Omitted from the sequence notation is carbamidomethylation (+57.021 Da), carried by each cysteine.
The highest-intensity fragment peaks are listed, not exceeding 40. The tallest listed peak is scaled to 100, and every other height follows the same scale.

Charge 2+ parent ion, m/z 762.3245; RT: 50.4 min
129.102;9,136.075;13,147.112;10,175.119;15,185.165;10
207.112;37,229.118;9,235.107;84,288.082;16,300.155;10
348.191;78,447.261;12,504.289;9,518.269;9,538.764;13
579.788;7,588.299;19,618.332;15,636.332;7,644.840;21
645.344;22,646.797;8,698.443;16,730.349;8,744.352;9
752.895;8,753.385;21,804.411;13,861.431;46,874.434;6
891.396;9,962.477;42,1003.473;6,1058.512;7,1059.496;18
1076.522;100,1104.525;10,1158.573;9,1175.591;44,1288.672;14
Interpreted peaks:
- 147.112: y1
- 891.396: y8
- 229.118: b2
- 300.155: b3
- 129.102: y1-H2O
Possible peptides: {"IDAM[+15.9949]DAANEMNNAK": "fairly confident"}
PTMs: oxidation on M4 | Molecular formula: C59H98N18O25S2 | Theoretical neutral mass: 1522.6392 Da | Mass error: -3.1 ppm | Intensity explained: 6% | Cleavages seen: 4 of 13 | Order taken from the database: I1-D2, M4-A6, A7-A13
Probably mixed in: AYLVNTGWNGSGKR/2 at m/z 761.89, with y1 175.119, b2 235.107, b3 348.191, b4 447.261, y5 504.289, y6 618.332, y7 804.411, y8 861.431, y9 962.477, b10 1076.522, y11 1175.591, y12 1288.672

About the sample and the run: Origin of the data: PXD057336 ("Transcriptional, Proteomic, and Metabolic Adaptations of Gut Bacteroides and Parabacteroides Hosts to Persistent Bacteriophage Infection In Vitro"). Proteolysis: trypsin. Tandem mass spectra were obtained on Orbitrap Exploris 480 by means of HCD fragmentation.